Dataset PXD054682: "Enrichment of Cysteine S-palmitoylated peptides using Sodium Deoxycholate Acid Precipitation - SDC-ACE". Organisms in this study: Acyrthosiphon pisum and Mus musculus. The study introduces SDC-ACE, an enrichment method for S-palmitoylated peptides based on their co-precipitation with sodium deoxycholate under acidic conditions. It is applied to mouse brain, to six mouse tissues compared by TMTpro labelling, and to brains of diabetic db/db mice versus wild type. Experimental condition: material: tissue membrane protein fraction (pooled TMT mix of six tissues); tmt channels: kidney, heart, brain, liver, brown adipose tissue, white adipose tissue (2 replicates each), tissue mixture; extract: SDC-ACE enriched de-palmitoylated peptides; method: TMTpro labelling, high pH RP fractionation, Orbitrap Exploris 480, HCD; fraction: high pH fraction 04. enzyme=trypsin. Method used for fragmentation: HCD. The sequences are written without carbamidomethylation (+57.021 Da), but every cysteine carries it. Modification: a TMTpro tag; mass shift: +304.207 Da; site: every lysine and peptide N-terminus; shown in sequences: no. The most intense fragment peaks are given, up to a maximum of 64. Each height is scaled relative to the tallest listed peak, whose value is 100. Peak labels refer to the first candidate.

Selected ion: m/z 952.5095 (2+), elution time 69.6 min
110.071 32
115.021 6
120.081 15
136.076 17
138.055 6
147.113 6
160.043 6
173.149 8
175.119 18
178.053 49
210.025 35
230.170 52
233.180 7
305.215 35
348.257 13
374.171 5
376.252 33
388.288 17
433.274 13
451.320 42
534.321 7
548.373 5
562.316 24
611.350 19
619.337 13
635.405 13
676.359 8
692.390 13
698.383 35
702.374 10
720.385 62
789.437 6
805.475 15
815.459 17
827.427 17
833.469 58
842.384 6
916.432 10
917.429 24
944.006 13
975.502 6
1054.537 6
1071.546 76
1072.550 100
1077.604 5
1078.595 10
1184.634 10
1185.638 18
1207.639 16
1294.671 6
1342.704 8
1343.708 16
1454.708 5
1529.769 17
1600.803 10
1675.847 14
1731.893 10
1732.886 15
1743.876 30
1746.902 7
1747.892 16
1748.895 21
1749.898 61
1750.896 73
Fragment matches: 451.320 -> y(1) +K | 611.350 -> y(2) +C | 698.383 -> y(3) +S | 827.427 -> y(4) +E | 1071.546 -> y(6) +PF | 1184.634 -> y(7) +L | 1342.704 -> y(9) +GT | 376.252 -> b(1) +A | 433.274 -> b(2) +G | 562.316 -> b(3) +E | 619.337 -> b(4) +G | 720.385 -> b(5) +T | 833.469 -> b(6) +L | 1454.708 -> y(10)-NH3 | 702.374 -> b(5)-H2O | 815.459 -> b(6)-H2O | 348.257 -> a(1) | 534.321 -> a(3) | 692.390 -> a(5) | 805.475 -> a(6) | 374.171 -> internal PFE | 120.081 -> immonium F | 305.215 -> tag ion | 1072.550 -> y(6) isotope
Sequence: AGEGTLPFESCK
Assignment confidence: very high
Modifications: only the fixed ones; Formula: C71[13C]14H136N16[15N]4O26S; Monoisotopic mass: 1903.0006 Da; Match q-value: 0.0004; Source protein: ATP-binding cassette sub-family C member 9 (Abcc9, P70170); Protein's organism: Mus musculus; Residues whose order the peaks leave open: P7-F8